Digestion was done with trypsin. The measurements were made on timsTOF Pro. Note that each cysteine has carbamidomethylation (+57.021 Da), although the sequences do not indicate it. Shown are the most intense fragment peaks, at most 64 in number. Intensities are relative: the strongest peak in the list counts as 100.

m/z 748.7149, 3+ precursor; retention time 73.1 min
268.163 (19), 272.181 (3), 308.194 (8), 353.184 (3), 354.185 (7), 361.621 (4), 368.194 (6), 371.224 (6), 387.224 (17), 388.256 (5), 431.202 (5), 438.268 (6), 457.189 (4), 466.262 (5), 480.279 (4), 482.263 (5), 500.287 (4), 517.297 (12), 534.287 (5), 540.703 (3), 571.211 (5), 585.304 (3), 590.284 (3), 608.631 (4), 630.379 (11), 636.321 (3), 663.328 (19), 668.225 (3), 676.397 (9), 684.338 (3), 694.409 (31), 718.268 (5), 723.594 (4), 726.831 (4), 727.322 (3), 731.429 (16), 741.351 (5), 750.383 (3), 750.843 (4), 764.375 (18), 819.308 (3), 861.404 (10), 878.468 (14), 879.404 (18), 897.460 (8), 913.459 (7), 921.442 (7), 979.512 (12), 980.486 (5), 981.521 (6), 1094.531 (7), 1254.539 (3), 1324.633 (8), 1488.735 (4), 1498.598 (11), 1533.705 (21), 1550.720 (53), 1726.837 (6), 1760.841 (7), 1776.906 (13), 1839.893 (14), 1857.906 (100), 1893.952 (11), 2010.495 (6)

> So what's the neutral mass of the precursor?
Result 2243.123 Da; calc: (m/z − 1.00728) × 3.

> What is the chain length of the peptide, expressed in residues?
20 residues.

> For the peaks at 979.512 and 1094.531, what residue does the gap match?
The peaks are 115.019 apart, matching aspartate (D) with residue mass 115.027.

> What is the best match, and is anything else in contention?
ATITPPLPEETDTM(+15.99)TLEQLK [near certain]

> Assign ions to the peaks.
1857.906: y16 | 1550.720: y13 | 694.409: b7 | 1533.705: y13-NH3 | 268.163: b3-H2O | 387.224: b4 | 731.429: y6 | 878.468: y7 | 1839.893: y16-H2O | 979.512: y8 | 517.297: y4 | 630.379: y5 | 676.397: b7-H2O | 1324.633: y11 | 308.194: internal PPL | 1760.841: y15 | 1094.531: y9 | 371.224: y3-NH3 | 388.256: y3 | 534.287: internal PPLPE | 466.262: b5-H2O | 457.189: internal PEET

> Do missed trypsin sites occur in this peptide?
No site was missed.